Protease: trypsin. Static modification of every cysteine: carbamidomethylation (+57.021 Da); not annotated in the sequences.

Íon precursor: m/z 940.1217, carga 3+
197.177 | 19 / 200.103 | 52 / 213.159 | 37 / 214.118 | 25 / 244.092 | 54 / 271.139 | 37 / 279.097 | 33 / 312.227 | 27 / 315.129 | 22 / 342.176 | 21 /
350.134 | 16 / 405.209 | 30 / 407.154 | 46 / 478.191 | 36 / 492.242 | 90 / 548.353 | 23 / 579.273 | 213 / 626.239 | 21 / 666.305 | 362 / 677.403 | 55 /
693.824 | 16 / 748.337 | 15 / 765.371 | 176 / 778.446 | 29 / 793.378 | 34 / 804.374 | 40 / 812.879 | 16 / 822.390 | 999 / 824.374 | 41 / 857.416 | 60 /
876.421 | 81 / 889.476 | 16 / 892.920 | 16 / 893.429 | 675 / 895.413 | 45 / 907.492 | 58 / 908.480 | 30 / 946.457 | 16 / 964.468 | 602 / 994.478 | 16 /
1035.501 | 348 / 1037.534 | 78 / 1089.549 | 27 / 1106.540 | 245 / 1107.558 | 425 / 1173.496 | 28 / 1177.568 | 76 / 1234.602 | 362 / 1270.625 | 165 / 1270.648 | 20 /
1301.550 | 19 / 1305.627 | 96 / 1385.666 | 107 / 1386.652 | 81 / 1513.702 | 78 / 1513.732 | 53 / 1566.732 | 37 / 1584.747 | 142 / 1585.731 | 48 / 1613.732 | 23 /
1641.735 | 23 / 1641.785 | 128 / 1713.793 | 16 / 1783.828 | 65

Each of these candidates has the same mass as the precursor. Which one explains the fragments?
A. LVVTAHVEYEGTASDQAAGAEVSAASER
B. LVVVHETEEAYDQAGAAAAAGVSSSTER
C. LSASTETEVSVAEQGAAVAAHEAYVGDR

B fits best.

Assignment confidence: near certain
Identified fragments:
* 405.209 = y3
* 492.242 = y4
* 579.273 = y5
* 666.305 = y6
* 765.371 = y7
* 822.390 = y8
* 893.429 = y9
* 964.468 = y10
* 1035.501 = y11
* 1106.540 = y12
* 1177.568 = y13
* 1234.602 = y14
* 1305.627 = y15
* 213.159 = b2
* 312.227 = b3
* 548.353 = b5
* 677.403 = b6
* 778.446 = b7
* 907.492 = b8
* 1107.558 = b10
* 1270.625 = b11
* 1385.666 = b12
* 1513.732 = b13
* 1584.747 = b14
* 1641.785 = b15
* 1783.828 = b17
* 748.337 = y7-NH3
* 804.374 = y8-H2O
* 946.457 = y10-H2O
* 889.476 = b8-H2O
* 1089.549 = b10-H2O
* 1566.732 = b14-H2O
* 812.879 = b15-NH3^2+
* 200.103 = int QA
* 214.118 = int AAA
* 244.092 = int DQ
* 271.139 = int AGAA
* 279.097 = int YD
* 315.129 = int DQA
* 350.134 = int AYD
* 407.154 = int YDQ
* 478.191 = int AYDQ